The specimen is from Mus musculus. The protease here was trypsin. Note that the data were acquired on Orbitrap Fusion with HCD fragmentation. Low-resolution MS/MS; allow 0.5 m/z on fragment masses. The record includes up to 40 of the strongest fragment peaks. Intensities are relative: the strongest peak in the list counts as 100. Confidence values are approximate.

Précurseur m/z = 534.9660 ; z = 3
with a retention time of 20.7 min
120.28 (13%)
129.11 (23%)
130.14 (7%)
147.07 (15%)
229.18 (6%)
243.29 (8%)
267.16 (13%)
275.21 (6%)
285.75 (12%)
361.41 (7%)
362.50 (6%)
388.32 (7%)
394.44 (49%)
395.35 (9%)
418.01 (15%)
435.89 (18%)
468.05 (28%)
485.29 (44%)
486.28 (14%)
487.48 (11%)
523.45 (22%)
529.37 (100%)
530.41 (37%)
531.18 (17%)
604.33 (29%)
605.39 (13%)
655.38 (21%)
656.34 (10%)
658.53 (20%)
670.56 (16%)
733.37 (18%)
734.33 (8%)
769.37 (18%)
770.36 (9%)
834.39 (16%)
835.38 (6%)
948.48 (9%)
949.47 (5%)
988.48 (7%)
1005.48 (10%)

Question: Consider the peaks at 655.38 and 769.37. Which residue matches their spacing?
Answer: The gap amounts to 113.99; the matching residue is asparagine (N) at residue mass 114.04.

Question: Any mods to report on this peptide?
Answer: Negative.

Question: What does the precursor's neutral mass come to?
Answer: 1601.876 Da [(m/z − 1.00728) × 3].

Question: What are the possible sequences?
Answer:
  IRSQIGNTESELKK | near certain

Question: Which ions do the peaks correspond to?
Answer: {"129.11": "y1-H2O", "147.07": "y1", "243.29": "b4++", "275.21": "y2", "388.32": "y3", "418.01": "y7++", "435.89": "b8++", "485.29": "b4", "486.28": "b4 13C", "529.37": "prec-H2O+++", "604.33": "y5", "605.39": "y5 13C", "655.38": "b6", "656.34": "b6 13C", "658.53": "y12-H2O++", "733.37": "y6", "734.33": "y6 13C", "769.37": "b7", "770.36": "b7 13C", "834.39": "y7", "835.38": "y7 13C", "948.48": "y8", "949.47": "y8 13C", "988.48": "y9-NH3", "1005.48": "y9"}